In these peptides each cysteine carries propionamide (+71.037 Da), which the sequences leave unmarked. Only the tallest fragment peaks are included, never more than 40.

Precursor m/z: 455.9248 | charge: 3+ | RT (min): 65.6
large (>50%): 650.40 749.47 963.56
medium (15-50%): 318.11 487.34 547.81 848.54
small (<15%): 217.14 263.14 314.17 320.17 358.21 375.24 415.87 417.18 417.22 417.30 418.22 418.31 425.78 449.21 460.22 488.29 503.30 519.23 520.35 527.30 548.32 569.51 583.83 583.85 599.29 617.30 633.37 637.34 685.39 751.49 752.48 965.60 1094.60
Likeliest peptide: VTAMDVVYALKR
Probability: 99%
PTMs: none | Elemental formula: C61H104N16O17S | Error: +2.9 ppm | Matched intensity: 74% | Cleavages seen: 6 of 11 | Neutral mass: 1364.753 Da | Order not shown by the fragments: V1-A3, A9-R12
Peaks accounted for: y5 (650.40) | y6 (749.47) | y8 (963.56) | y7 (848.54) | y4 (487.34) | int AMD (318.11) | y9++ (547.81) | y6++ (375.24) | int DVV (314.17) | y9 (1094.60) | int VY (263.14) | int AMDV (417.18) | b6-H2O (599.29) | b6 (617.30) | y5-NH3 (633.37)

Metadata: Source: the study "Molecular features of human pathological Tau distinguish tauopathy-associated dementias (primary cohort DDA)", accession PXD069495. Sample species: Homo sapiens. The sample: material: cerebral cortex; clinical group: Alzheimer disease; extract: sarkosyl-insoluble fraction. enzyme=trypsin. Acquired on timsTOF Pro.